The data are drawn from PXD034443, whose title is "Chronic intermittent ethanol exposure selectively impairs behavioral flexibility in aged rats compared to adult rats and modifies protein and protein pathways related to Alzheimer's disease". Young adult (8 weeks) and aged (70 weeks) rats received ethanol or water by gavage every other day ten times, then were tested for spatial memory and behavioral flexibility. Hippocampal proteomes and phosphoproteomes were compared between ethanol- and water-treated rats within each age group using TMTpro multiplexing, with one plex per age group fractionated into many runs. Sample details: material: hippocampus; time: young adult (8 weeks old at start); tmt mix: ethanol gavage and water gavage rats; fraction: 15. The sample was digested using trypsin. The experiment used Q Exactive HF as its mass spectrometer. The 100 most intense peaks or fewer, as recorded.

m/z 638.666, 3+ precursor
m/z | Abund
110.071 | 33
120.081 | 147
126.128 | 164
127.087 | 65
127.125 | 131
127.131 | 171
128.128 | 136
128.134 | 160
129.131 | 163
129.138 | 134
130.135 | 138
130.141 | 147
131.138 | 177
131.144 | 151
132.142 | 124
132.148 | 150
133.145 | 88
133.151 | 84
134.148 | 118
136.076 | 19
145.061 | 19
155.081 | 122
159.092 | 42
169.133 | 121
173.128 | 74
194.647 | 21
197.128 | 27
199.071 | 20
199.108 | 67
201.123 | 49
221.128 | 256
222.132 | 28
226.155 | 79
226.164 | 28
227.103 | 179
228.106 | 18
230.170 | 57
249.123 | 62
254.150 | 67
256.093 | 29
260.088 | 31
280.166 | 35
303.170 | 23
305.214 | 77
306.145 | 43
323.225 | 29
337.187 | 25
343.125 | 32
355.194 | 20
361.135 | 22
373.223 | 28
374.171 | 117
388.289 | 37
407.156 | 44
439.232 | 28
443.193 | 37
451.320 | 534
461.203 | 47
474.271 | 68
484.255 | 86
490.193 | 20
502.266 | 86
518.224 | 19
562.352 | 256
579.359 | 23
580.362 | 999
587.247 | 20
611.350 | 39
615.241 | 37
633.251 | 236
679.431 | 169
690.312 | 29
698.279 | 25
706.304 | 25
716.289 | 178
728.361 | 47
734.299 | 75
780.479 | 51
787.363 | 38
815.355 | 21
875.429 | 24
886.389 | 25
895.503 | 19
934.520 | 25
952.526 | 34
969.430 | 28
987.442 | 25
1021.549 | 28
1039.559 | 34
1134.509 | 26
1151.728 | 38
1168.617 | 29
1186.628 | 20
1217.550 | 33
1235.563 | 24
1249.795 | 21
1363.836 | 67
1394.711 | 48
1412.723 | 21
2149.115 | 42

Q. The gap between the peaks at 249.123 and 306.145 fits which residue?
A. Gap: 57.022 | Match: glycine (G) | Residue mass: 57.021

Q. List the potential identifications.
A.
1. TFGPVPEFSGDTVEK[TMTpro]: 0.99

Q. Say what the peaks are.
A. immonium F = 120.081 | reporter = 126.128 | internal GP-CO = 127.087 | reporter = 127.125 | reporter = 127.131 | reporter = 128.128 | reporter = 128.134 | reporter = 129.131 | reporter = 129.138 | reporter = 130.135 | reporter = 130.141 | reporter = 131.138 | reporter = 131.144 | reporter = 132.142 | reporter = 132.148 | reporter = 133.145 | reporter = 133.151 | reporter = 134.148 | internal SG = 145.061 | internal GP = 155.081 | internal PV-CO = 169.133 | internal TV-CO = 173.128 | internal PV = 197.128 | internal PE-CO = 199.108 | internal TV = 201.123 | a(2)+ = 221.128 | a(2)+ iso1 = 222.132 | y(1)++ = 226.164 | internal PE = 227.103 | internal PE iso1 = 228.106 | b(2)+ = 249.123 | internal GPV = 254.150 | internal SGD = 260.088 | whole tag = 305.214 | b(3)+ = 306.145 | internal SGDT = 361.135 | internal PEF = 374.171 | internal FSGD = 407.156 | y(1)+ = 451.320 | internal PEFS = 461.203 | a(5)+ = 474.271 | b(5)-H2O+ = 484.255 | b(5)+ = 502.266 | internal PEFSG = 518.224 | y(2)-H2O+ = 562.352 | y(2)+ = 580.362 | internal PEFSGD = 633.251 | y(3)+ = 679.431 | b(7)+ = 728.361 | y(4)+ = 780.479 | b(8)+ = 875.429 | y(5)+ = 895.503 | y(6)-H2O+ = 934.520 | y(6)+ = 952.526 | y(7)-H2O+ = 1021.549 | y(7)+ = 1039.559 | b(11)+ = 1134.509 | y(8)-H2O+ = 1168.617 | y(8)+ = 1186.628 | b(12)-H2O+ = 1217.550 | b(12)+ = 1235.563 | y(10)-H2O+ = 1394.711 | y(10)+ = 1412.723

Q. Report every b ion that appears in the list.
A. b2, b3, b5, b7, b8, b11 and b12.

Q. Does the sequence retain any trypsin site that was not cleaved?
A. Zero missed sites.

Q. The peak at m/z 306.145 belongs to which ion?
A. The identity of the m/z 306.145 peak is b(3)+: the first 3 residues (TFG), charge 1+.